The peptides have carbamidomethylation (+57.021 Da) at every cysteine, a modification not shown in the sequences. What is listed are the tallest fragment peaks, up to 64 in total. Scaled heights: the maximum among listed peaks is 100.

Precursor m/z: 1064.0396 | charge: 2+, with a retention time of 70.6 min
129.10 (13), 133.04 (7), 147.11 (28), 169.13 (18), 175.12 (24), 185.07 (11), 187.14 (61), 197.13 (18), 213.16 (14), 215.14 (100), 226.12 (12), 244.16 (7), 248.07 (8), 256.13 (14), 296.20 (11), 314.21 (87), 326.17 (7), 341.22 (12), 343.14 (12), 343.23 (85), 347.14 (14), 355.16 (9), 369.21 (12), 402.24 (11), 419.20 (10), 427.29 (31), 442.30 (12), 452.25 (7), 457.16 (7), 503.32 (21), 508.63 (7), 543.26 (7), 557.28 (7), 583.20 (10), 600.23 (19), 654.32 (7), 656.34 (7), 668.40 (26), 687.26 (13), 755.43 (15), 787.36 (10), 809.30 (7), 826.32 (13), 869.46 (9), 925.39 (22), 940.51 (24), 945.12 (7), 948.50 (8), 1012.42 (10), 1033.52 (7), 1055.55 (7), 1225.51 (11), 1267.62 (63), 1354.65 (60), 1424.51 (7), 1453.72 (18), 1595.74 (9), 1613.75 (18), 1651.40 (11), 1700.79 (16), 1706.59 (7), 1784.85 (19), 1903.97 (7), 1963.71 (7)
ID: TLVLSCVSPDN(+0.98)ANSPEVPVK
How sure: very strong
Calculated monoisotopic mass: 2126.0565 Da
Share of listed intensity explained: 68%
Species: Homo sapiens
Measured neutral mass: 2126.065 Da
Fragment assignments:
129.10 13 y1-H2O
133.04 7 imm C(cam)
147.11 28 y1
169.13 18 unknown
175.12 24 unknown
185.07 11 unknown
187.14 61 a2
197.13 18 b2-H2O
213.16 14 internal LV
215.14 100 b2
226.12 12 unknown
244.16 7 unknown
248.07 8 internal SC
256.13 14 unknown
296.20 11 b3-H2O
314.21 87 b3
326.17 7 internal PEV
341.22 12 unknown
343.14 12 unknown
343.23 85 y3
347.14 14 internal SCV
355.16 9 unknown
369.21 12 unknown
402.24 11 unknown
419.20 10 unknown
427.29 31 b4
442.30 12 y4
452.25 7 unknown
457.16 7 unknown
503.32 21 unknown
508.63 7 unknown
543.26 7 unknown
557.28 7 unknown
583.20 10 unknown
600.23 19 internal PDN(+0.98)ANS
654.32 7 unknown
656.34 7 b6-H2O
668.40 26 y6
687.26 13 unknown
755.43 15 y7
787.36 10 unknown
809.30 7 unknown
826.32 13 unknown
869.46 9 unknown
925.39 22 unknown
940.51 24 y9
945.12 7 unknown
948.50 8 unknown
1012.42 10 unknown
1033.52 7 unknown
1055.55 7 y10
1225.51 11 unknown
1267.62 63 y12
1354.65 60 y13
1424.51 7 unknown
1453.72 18 y14
1595.74 9 y15-H2O
1613.75 18 y15
1651.40 11 unknown
1700.79 16 y16
1706.59 7 unknown
1784.85 19 b17
1903.97 7 unknown
1963.71 7 unknown

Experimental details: Taxonomy: Homo sapiens. Sample details: clinical group: histologically normal; time: fetal; material: brain; extract: basic reversed-phase peptide fractionation; method: basic reversed-phase fractionation, LTQ Orbitrap Elite; fraction: 06. The proteins were cleaved with trypsin. For these spectra the fragmentation method was HCD.